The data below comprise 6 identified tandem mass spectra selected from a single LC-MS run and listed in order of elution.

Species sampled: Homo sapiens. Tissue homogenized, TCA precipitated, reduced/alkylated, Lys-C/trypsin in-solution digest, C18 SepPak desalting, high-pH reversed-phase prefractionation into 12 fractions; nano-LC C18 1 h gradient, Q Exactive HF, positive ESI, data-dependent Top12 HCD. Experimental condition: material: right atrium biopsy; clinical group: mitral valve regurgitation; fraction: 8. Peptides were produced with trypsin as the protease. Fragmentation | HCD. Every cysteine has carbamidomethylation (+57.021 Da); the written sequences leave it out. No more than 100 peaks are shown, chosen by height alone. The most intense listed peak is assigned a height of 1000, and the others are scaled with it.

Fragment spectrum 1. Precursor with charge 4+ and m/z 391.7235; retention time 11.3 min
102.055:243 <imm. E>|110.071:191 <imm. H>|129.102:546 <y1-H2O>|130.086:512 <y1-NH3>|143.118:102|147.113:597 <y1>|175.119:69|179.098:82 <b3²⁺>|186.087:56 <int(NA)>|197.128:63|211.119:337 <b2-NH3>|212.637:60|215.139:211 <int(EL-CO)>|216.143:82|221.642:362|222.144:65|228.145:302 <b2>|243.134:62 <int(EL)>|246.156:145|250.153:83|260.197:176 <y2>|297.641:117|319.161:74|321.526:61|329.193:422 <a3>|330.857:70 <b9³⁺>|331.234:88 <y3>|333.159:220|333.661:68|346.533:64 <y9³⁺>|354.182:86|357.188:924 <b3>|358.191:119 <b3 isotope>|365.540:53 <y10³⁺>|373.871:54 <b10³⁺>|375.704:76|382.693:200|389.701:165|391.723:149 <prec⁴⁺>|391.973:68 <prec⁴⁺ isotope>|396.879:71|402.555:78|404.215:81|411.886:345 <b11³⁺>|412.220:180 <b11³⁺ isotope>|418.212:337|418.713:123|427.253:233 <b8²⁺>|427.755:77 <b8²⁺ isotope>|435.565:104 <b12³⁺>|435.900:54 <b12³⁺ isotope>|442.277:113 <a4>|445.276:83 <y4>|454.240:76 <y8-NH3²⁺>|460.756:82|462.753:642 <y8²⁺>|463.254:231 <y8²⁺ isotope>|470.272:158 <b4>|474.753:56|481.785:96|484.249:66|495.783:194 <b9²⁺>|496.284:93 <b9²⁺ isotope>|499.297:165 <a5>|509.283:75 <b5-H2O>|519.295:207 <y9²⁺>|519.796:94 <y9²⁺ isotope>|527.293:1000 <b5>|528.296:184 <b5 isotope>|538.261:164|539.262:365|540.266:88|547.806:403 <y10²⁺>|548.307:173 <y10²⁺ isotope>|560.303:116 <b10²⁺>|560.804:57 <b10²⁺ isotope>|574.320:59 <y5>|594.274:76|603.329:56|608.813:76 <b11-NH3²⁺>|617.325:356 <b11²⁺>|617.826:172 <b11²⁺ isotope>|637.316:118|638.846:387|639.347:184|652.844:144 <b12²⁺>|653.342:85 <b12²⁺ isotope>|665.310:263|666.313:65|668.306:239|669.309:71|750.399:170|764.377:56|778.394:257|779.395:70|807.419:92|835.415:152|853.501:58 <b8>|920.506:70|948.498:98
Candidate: ARELGLGRHENAIK 0.99
Error: +0.5 ppm | Species: Homo sapiens | Neutral mass: 1562.865 Da

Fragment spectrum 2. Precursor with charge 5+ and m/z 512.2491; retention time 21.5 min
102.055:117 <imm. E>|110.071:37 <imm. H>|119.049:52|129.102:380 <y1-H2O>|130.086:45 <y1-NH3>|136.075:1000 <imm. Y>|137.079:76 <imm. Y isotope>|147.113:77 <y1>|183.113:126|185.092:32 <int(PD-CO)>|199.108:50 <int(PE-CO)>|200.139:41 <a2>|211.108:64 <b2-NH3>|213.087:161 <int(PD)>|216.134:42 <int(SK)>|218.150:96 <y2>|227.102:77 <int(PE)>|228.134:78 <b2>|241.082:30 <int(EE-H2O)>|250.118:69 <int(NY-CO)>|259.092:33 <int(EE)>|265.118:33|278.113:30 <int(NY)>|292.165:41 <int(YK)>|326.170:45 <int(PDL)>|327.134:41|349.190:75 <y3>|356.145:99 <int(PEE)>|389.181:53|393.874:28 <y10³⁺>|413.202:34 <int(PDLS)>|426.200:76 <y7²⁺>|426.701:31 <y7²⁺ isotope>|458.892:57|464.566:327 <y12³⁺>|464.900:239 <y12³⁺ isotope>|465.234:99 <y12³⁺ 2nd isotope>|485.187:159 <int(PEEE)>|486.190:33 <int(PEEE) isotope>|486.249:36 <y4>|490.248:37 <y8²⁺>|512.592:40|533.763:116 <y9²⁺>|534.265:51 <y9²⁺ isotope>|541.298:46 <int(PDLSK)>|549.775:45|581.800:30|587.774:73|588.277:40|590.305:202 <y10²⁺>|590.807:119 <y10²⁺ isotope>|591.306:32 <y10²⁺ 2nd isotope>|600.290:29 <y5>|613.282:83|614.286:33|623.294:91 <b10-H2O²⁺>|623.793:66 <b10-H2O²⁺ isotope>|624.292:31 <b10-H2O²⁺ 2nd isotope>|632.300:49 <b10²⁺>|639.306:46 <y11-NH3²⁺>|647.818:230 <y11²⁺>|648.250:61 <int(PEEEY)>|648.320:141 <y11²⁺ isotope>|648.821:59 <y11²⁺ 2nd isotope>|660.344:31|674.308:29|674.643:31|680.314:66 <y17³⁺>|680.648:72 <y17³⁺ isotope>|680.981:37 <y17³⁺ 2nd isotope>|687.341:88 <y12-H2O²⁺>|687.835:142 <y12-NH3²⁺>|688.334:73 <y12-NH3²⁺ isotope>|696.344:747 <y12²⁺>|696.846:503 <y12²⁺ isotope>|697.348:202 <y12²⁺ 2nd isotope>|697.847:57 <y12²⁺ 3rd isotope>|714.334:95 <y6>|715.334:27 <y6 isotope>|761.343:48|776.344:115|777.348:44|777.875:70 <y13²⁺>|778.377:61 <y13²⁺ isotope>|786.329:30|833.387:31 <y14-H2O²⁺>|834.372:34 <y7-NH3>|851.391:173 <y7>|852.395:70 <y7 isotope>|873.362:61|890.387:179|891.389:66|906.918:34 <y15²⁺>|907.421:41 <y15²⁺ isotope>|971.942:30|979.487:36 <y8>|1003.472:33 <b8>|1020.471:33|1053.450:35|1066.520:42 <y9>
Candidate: LNYKPEEEYPDLSKHNNHMAK 0.99
Error: +0.9 ppm | Species: Homo sapiens | Neutral mass: 2556.209 Da

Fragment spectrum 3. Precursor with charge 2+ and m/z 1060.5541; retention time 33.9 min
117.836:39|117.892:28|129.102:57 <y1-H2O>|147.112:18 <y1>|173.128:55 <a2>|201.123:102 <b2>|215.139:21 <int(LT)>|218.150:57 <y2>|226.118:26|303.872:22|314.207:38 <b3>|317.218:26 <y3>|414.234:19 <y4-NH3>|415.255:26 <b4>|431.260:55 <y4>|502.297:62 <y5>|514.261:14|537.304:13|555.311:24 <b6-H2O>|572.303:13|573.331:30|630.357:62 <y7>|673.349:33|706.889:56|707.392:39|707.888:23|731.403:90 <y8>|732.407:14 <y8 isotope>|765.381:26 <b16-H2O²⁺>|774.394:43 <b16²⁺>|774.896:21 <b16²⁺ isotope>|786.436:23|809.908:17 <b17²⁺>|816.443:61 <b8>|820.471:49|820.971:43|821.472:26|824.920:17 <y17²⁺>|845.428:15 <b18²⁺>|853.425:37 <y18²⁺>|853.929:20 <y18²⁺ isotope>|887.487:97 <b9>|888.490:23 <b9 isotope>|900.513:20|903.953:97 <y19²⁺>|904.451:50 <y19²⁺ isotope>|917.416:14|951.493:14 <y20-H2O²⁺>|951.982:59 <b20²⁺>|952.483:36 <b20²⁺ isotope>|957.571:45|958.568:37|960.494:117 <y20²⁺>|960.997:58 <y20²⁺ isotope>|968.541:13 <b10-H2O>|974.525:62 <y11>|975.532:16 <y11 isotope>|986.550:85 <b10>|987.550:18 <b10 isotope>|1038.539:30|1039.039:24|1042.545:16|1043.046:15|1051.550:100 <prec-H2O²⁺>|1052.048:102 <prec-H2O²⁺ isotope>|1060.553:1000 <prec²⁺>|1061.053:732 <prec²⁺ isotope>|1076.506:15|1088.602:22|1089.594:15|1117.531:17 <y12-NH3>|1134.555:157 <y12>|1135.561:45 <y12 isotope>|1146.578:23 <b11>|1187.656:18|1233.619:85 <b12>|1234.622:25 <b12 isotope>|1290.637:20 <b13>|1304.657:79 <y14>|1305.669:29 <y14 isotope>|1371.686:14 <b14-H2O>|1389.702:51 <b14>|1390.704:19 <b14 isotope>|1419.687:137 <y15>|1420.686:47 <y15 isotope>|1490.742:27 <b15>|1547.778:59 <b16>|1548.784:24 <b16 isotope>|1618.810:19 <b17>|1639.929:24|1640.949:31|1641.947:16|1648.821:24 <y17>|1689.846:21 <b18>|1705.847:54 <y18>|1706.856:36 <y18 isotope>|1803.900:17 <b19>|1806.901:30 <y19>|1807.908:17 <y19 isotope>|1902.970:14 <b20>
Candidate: TVLTGTKDAVCSGVTGAANVAK 0.99
Error: -0.3 ppm | Species: Homo sapiens | Neutral mass: 2119.094 Da

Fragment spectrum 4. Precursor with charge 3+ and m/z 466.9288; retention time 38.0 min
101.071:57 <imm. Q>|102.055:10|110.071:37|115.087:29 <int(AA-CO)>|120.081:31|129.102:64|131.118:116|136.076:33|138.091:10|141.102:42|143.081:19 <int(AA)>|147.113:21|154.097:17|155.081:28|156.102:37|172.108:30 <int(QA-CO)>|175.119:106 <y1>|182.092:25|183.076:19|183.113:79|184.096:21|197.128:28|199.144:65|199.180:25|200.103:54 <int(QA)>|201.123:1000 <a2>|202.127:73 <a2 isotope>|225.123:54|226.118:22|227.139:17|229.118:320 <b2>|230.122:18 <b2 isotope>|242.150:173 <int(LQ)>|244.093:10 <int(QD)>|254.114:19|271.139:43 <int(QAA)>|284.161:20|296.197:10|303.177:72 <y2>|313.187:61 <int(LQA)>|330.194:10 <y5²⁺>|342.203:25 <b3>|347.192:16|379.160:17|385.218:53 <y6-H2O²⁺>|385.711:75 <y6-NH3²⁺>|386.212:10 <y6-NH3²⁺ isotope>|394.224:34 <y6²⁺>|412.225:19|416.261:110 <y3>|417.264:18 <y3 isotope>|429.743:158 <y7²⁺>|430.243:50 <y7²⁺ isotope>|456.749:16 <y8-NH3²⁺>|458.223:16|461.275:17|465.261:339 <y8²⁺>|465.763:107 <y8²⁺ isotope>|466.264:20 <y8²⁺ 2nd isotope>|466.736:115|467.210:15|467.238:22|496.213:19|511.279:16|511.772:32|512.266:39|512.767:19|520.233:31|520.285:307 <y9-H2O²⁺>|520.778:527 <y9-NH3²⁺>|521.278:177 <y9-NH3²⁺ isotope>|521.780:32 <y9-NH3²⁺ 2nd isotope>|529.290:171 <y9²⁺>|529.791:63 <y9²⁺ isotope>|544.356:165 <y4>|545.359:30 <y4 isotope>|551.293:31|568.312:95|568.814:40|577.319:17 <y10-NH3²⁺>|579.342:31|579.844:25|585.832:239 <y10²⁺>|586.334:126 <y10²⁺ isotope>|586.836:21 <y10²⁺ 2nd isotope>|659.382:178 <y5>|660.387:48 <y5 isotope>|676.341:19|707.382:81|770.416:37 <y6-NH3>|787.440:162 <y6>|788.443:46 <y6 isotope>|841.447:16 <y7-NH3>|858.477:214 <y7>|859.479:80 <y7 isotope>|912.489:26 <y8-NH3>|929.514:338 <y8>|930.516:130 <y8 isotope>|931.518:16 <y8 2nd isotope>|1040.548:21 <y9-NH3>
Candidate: DLLQAAQDKLQR 0.99
Error: +1.4 ppm | Species: Homo sapiens | Neutral mass: 1397.765 Da

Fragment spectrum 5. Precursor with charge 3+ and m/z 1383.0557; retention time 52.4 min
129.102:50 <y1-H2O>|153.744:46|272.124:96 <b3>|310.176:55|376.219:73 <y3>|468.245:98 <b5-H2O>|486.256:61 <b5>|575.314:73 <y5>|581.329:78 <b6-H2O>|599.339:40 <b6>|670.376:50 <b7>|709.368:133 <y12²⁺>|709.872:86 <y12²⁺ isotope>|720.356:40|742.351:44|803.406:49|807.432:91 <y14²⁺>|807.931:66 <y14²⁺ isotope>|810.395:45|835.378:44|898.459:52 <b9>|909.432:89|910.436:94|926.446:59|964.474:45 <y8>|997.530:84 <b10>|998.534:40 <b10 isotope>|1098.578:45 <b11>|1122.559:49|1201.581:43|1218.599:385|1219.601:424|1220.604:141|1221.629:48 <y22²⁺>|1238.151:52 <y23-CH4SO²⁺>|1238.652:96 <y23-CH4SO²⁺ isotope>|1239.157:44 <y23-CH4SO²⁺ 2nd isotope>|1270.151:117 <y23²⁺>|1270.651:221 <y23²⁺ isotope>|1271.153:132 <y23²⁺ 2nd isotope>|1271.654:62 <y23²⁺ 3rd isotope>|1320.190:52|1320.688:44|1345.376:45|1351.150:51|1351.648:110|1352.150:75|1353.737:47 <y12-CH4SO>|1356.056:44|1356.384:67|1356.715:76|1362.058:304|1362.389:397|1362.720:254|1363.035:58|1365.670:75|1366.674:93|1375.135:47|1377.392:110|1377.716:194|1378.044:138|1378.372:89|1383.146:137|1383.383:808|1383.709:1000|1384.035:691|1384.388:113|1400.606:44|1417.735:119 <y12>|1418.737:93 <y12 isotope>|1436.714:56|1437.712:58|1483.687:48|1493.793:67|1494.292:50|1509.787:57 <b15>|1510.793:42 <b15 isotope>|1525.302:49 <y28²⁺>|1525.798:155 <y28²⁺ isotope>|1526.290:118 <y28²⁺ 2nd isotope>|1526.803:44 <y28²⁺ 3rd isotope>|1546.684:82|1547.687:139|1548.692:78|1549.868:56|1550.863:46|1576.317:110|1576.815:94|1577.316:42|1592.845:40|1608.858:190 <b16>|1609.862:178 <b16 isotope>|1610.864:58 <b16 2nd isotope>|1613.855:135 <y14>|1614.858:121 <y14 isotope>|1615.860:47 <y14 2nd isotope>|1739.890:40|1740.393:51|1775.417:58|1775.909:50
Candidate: DGVLTLANNVTPAKDVPPLSETEATPVPIKDM[Oxidation]EIAQTQK 0.99
Error: +1.1 ppm | Species: Homo sapiens | Neutral mass: 4146.145 Da

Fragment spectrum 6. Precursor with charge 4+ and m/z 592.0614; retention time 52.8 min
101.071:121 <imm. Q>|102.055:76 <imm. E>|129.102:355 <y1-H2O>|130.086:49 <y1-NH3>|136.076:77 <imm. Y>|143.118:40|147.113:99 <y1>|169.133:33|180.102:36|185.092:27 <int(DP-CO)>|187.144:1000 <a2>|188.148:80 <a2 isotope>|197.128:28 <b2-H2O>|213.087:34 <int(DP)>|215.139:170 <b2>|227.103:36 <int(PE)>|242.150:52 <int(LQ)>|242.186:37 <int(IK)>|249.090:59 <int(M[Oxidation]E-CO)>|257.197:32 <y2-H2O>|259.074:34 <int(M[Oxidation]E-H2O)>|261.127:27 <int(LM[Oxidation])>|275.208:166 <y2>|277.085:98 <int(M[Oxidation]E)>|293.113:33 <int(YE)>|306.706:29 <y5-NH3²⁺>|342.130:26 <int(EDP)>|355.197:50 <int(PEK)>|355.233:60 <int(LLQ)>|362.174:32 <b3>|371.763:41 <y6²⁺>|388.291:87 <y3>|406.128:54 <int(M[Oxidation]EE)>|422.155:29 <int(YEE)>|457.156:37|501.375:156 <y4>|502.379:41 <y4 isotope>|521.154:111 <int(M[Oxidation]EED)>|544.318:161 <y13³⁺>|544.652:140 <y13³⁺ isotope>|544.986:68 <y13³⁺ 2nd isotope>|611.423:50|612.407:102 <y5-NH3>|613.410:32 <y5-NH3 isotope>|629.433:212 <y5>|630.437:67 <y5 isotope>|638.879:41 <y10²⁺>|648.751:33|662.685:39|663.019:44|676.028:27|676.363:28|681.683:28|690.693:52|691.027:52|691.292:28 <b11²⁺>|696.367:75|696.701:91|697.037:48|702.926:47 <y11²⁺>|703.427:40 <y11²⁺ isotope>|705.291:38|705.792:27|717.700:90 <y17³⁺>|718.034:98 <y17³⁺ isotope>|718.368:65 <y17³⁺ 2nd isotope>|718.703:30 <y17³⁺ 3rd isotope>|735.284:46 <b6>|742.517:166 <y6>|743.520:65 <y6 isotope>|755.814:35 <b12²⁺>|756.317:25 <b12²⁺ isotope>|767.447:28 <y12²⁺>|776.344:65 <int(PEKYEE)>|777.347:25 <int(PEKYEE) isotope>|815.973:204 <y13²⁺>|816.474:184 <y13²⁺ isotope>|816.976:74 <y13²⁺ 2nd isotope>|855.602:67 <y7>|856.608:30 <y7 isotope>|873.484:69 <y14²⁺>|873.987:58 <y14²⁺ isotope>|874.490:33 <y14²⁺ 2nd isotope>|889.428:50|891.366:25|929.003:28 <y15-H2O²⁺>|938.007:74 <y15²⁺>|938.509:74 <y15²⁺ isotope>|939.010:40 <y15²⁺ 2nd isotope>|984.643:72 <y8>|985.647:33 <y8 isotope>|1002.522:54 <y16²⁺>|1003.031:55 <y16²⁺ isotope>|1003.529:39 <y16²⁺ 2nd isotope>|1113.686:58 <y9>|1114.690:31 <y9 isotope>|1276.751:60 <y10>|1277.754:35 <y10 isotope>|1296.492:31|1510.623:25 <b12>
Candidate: TLM[Oxidation]EEDPEKYEELLQLIKK 0.99
Error: +1.3 ppm | Species: Homo sapiens | Neutral mass: 2364.216 Da